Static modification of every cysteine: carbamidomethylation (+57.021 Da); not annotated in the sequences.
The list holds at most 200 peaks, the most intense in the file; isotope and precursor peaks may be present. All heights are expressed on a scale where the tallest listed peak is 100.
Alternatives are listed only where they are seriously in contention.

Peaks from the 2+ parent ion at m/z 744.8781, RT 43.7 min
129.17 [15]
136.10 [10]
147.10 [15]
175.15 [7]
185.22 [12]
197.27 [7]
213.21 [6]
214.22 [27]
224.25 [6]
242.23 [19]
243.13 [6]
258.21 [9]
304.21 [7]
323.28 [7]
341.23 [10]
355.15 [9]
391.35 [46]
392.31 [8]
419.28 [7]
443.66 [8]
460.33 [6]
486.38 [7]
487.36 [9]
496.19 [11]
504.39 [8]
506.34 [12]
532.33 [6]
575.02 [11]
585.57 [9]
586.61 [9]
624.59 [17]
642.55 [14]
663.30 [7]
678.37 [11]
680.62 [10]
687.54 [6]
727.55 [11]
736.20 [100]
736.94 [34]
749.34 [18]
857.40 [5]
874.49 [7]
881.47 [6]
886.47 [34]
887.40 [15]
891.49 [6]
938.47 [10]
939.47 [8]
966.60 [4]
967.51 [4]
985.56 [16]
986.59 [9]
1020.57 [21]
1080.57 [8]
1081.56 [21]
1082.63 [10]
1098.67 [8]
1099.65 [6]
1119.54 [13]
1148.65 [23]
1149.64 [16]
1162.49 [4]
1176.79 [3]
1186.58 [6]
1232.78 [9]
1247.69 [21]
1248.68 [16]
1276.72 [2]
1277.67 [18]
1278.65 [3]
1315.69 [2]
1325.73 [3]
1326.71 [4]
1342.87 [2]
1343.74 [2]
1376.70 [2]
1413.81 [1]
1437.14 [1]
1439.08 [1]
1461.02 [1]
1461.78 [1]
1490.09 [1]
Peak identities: 147.10 [y1], 391.35 [y3], 506.34 [y4], 678.37 [y6], 749.34 [y7], 886.47 [y8], 985.56 [y9], 1148.65 [y10], 575.02 [y10^2], 1247.69 [y11], 624.59 [y11^2], 242.23 [b2], 341.23 [b3], 504.39 [b4], 1098.67 [b10], 129.17 [y1-H2O], 967.51 [y9-H2O], 224.25 [b2-H2O], 323.28 [b3-H2O], 486.38 [b4-H2O], 487.36 [b4-NH3], 966.60 [b9-NH3], 1080.57 [b10-H2O], 1081.56 [b10-NH3], 1325.73 [b12-NH3], 214.22 [a2], 736.20 [precursor-H2O^2], 136.10 [immonium Y], 392.31 [y3+i], 887.40 [y8+i], 986.59 [y9+i], 1082.63 [b10-NH3+i], 1099.65 [b10+i], 1149.64 [y10+i], 1248.68 [y11+i], 1326.71 [b12-NH3+i]
Possible identities: {"QIVYVHAGDDPFK": 0.99}
Modifications: none
Calculated mass: 1487.7409 Da
Bonds covered: 9 of 12
Observed mass: 1487.742 Da

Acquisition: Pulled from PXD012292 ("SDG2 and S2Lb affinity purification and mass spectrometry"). The origin of the sample is Arabidopsis thaliana. Affinity purification-mass spectrometry was used to identify proteins interacting with the Arabidopsis histone H3K4 methyltransferase SDG2 and the COMPASS-like subunit S2Lb. Immunoprecipitates from myc-SDG2 and S2Lb-GFP expressing seedlings were compared with wild-type seedling controls across biological replicates. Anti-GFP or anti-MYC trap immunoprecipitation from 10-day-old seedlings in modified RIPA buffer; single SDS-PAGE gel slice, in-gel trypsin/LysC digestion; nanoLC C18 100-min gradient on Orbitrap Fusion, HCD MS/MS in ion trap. Sample details: material: seedlings; time: 10 days old. Digestion of the proteins employed trypsin. Which instrument? Orbitrap Fusion. The fragment scans are low resolution (about ±0.5 m/z).